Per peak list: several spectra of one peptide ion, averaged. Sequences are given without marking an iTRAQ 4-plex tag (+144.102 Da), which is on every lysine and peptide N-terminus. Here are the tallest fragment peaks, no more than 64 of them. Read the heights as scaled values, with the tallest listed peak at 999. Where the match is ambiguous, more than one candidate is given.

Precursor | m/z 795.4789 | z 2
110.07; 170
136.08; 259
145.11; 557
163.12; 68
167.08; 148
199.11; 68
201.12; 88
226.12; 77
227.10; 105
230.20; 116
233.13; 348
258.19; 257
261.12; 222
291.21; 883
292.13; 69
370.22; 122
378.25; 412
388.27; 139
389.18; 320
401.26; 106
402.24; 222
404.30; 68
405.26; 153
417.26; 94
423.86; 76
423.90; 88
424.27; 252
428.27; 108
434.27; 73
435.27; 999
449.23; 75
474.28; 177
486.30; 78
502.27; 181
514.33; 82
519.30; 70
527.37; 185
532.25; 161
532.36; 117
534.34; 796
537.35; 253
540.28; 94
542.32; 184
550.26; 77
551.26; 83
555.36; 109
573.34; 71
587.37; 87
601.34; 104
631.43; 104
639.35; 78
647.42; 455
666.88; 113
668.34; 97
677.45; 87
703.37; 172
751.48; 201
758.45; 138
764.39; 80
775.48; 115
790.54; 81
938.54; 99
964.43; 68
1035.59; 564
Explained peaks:
| m/z | ion |
|---|---|
| 291.21 | y1 |
| 378.25 | y2 |
| 435.27 | y3 |
| 534.34 | y4 |
| 647.42 | y5 |
| 775.48 | y6 |
| 938.54 | y7 |
| 1035.59 | y8 |
| 666.88 | y11++ |
| 258.19 | b1 |
| 555.36 | b4 |
| 417.26 | y3-H2O |
| 758.45 | y6-NH3 |
| 424.27 | b3-H2O |
| 537.35 | b4-H2O |
| 230.20 | a1 |
| 527.37 | a4 |
| 201.12 | int. SL |
| 233.13 | int. PY-CO |
| 261.12 | int. PY |
| 292.13 | int. YQ |
| 389.18 | int. PYQ |
| 502.27 | int. LPYQ |
| 601.34 | int. PYQLV |
| 136.08 | Imm-Y |
| 145.11 | intact tag |
Peptide candidates:
1) IPSLPYQLVGSK, probability 0.99
Formula: C69[13C]6H124N16[15N]2O19
Matched intensity: 66%
Bond coverage: 9 of 11

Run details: Origin (species): Plasmodium falciparum. MS2 fragmentation method: HCD.